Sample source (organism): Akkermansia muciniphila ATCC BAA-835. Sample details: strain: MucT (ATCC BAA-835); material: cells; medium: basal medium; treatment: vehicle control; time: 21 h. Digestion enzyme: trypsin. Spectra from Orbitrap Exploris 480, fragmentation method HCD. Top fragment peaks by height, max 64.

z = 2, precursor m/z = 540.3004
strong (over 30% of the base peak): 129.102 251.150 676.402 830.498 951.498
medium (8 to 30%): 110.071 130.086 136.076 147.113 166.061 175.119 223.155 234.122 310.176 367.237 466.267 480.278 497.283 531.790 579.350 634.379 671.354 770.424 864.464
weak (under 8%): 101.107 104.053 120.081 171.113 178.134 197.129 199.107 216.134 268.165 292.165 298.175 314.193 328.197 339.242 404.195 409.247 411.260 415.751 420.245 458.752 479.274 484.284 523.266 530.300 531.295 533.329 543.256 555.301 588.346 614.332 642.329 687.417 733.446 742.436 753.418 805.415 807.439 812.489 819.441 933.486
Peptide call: KSGMPLGVYK, confident
PTMs: none; Theoretical neutral mass: 1078.5845 Da; Precursor mass error: +1.6 ppm; Intensity explained: 47%; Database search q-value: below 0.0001; Species: Akkermansia muciniphila
Ions assigned: 147.113 y1 | 310.176 y2 | 409.247 y3 | 466.267 y4 | 579.350 y5 | 676.402 y6 | 807.439 y7 | 864.464 y8 | 951.498 y9 | 216.134 b2 | 404.195 b4 | 614.332 b6 | 671.354 b7 | 770.424 b8 | 933.486 b9 | 129.102 y1-H2O | 130.086 y1-NH3 | 292.165 y2-H2O | 199.107 b2-NH3 | 101.107 a1 | 531.295 precursor-H2O(2+) | 531.790 precursor-NH3(2+) | 268.165 internal PLG | 367.237 internal PLGV | 530.300 internal PLGVY | 104.053 immonium M | 136.076 immonium Y
Likely interfering peptide: LHPVTLSVSK, 2+, precursor 540.82. Ions: 251.150 b2 | 420.245 y4 | 533.329 y5 | 634.379 y6 | 733.446 y7 | 830.498 y8